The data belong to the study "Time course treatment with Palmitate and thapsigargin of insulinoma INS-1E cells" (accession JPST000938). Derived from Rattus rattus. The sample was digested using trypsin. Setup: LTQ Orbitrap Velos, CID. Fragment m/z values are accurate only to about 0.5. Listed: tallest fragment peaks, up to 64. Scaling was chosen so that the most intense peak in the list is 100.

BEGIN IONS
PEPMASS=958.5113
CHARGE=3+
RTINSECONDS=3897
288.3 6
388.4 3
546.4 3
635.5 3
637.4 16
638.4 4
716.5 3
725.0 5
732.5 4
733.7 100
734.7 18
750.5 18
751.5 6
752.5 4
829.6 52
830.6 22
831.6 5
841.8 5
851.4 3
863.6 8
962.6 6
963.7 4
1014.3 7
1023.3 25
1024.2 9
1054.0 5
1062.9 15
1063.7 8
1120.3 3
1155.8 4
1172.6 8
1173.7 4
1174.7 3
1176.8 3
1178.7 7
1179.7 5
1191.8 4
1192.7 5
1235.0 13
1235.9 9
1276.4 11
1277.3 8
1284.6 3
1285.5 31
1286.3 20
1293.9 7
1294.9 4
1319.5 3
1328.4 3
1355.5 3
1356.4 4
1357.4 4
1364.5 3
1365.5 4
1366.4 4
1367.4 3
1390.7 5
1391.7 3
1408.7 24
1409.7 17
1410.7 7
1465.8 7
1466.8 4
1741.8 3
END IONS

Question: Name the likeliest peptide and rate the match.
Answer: (itraq8)-TSAADLVTETDHRVEDLIVSELR
Est. probability: 99%

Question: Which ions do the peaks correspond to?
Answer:
288.3	y2
546.4	b3-H2O
635.5	b4
716.5	y6
732.5	b5-H2O
733.7	y12^2
750.5	b5
751.5	b5 iso1
829.6	y7
830.6	y7 iso1
841.8	y14^2
851.4	b13^2
863.6	b6
962.6	b7
963.7	b7 iso1
1023.3	b16^2
1062.9	y18^2
1063.7	b8
1120.3	y19^2
1172.6	y10
1173.7	y10 iso1
1176.8	b19-H2O^2
1192.7	b9
1235.0	y22^2
1390.7	b11-H2O
1391.7	b11-H2O iso1
1408.7	b11
1409.7	b11 iso1
1465.8	y12
1466.8	y12 iso1

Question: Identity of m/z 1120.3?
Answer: m/z 1120.3 = y19^2; the last 19 residues (DLVTETDHRVEDLIVSELR), charge 2+.